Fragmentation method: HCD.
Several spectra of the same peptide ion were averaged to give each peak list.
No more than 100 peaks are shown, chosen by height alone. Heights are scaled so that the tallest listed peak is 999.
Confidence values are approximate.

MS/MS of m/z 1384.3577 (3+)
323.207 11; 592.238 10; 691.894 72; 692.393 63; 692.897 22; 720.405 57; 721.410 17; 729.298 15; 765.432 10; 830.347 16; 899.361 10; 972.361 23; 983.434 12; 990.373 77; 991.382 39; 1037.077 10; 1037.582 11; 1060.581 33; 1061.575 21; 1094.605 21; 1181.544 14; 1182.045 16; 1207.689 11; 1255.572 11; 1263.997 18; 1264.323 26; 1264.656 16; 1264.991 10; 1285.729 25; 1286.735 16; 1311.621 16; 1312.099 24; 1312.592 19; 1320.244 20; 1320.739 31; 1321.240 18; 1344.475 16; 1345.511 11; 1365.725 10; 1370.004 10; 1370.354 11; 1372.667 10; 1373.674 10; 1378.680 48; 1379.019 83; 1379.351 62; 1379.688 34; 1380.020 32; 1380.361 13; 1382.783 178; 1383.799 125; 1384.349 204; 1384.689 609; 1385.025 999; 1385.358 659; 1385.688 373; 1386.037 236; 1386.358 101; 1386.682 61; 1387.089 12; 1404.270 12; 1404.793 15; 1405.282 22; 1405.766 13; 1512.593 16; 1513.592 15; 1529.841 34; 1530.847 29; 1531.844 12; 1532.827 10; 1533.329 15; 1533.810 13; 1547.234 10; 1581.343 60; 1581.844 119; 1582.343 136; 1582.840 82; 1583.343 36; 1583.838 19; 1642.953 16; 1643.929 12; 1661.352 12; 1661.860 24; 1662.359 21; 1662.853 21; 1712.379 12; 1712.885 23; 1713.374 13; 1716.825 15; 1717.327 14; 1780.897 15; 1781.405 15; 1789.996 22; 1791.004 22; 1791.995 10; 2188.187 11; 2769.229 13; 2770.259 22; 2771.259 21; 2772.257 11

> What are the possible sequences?
SC[Carbamidomethyl]DKTHTC[Carbamidomethyl]PPC[Carbamidomethyl]PAPELLGGPSVFLFPPKPKDTLMISR (prob. 0.99)

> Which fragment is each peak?
323.207 [int PPK] | 592.238 [b5] | 691.894 [y12 2+] | 692.393 [y12 2+ isotope] | 692.897 [y12 2+ 2nd isotope] | 720.405 [y6] | 721.410 [y6 isotope] | 729.298 [b6] | 765.432 [y13 2+] | 830.347 [b7] | 972.361 [b8-H2O] | 990.373 [b8] | 991.382 [b8 isotope] | 1037.077 [y18 2+] | 1037.582 [y18 2+ isotope] | 1060.581 [y9] | 1061.575 [y9 isotope] | 1181.544 [b22 2+] | 1182.045 [b22 2+ isotope] | 1285.729 [y11] | 1286.735 [y11 isotope] | 1311.621 [b24 2+] | 1320.244 [y24 2+] | 1320.739 [y24 2+ isotope] | 1321.240 [y24 2+ 2nd isotope] | 1378.680 [parent-NH3 3+] | 1379.019 [parent-NH3 3+ isotope] | 1379.351 [parent-NH3 3+ 2nd isotope] | 1379.688 [parent-NH3 3+ 3rd isotope] | 1384.349 [parent 3+] | 1384.689 [parent 3+ isotope] | 1385.025 [parent 3+ 2nd isotope] | 1385.358 [parent 3+ 3rd isotope] | 1404.270 [y26 2+] | 1404.793 [y26 2+ isotope] | 1405.282 [y26 2+ 2nd isotope] | 1405.766 [y26 2+ 3rd isotope] | 1512.593 [b13] | 1513.592 [b13 isotope] | 1529.841 [y13] | 1530.847 [y13 isotope] | 1531.844 [y13 2nd isotope] | 1532.827 [y28 2+] | 1533.329 [y28 2+ isotope] | 1533.810 [y28 2+ 2nd isotope] | 1581.343 [y29 2+] | 1581.844 [y29 2+ isotope] | 1582.343 [y29 2+ 2nd isotope] | 1582.840 [y29 2+ 3rd isotope] | 1642.953 [y14] | 1661.352 [y30 2+] | 1661.860 [y30 2+ isotope] | 1662.359 [y30 2+ 2nd isotope] | 1662.853 [y30 2+ 3rd isotope] | 1789.996 [y15] | 1791.004 [y15 isotope] | 1791.995 [y15 2nd isotope] | 2769.229 [b25] | 2770.259 [b25 isotope] | 2771.259 [b25 2nd isotope] | 2772.257 [b25 3rd isotope]